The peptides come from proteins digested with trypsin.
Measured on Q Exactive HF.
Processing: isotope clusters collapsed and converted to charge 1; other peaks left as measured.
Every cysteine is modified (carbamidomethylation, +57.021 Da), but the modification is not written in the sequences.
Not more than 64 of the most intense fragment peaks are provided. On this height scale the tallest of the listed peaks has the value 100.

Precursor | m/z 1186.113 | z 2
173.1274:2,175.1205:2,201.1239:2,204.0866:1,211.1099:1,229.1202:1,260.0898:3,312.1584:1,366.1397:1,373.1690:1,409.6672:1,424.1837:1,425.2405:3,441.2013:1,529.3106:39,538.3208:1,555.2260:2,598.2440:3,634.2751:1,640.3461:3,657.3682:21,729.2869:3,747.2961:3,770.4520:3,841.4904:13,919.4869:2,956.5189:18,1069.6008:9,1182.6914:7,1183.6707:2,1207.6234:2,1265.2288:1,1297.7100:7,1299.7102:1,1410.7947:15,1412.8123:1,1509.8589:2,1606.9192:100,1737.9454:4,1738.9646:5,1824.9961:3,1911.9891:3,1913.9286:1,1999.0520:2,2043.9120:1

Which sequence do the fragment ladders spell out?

A precursor at m/z 1186.113 with charge 2+ means a neutral mass of 2370.211 Da.

y series, read from the C-terminus, starting from water plus a proton (19.018):
y1 175.1205: +156.1027 = R
y(n) 529.3106: +354.1901 = an open gap
y(n) 657.3682: +128.0576 = Q
y(n) 770.4520: +113.0838 = L/I
y(n) 841.4904: +71.0384 = A
y(n) 956.5189: +115.0285 = D
y(n) 1069.6008: +113.0819 = L/I
y(n) 1182.6914: +113.0906 = L/I
y(n) 1297.7100: +115.0186 = D
y(n) 1410.7947: +113.0847 = L/I
y(n) 1509.8589: +99.0642 = V
y(n) 1606.9192: +97.0603 = P
y(n) 1737.9454: +131.0262 = M
y(n) 1824.9961: +87.0507 = S
y(n) 1999.0520: +174.0559 = a mass that would fit S + S
Between the last y ion and the whole peptide (MH+): 372.17 = a mass that would fit W + W

b series, N-terminal residue first, counted from a proton (1.007):
b(n) 260.0898: +259.0825 = a mass that would fit C(+57.02) + V, or M + Q
b(n) 373.1690: +113.0792 = L/I
b(n) 634.2751: +261.1061 = a mass that would fit F + N

Combined: [gap 259.0825]L[gap 174.0559]SMPVLDLLDALQ[gap 354.1901]R. These steps give only the mass of each gap. L = Leu or Ile.

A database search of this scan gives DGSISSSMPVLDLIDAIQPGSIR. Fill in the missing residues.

The gap of 259.0825 is DGS, calculated 259.080.
The gap of 174.0559 is SS, calculated 174.064.
The gap of 354.1901 is PGSI, calculated 354.190.
Peptide mass: 2370.210 Da (calculated).

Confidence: 0.99
What each peak is:
1606.9192: y15
529.3106: y5
657.3682: y6
956.5189: y9
1410.7947: y13
841.4904: y8
1069.6008: y10
1297.7100: y12
1182.6914: y11
1737.9454: y16
640.3461: y6-NH3
260.0898: b3
1824.9961: y17
425.2405: int PVLD
770.4520: y7
747.2961: b8-H2O
175.1205: y1
201.1239: int SI
1999.0520: y19
1509.8589: y14
173.1274: int SI-CO
538.3208: int PVLDL
634.2751: b7
229.1202: int LD
373.1690: b4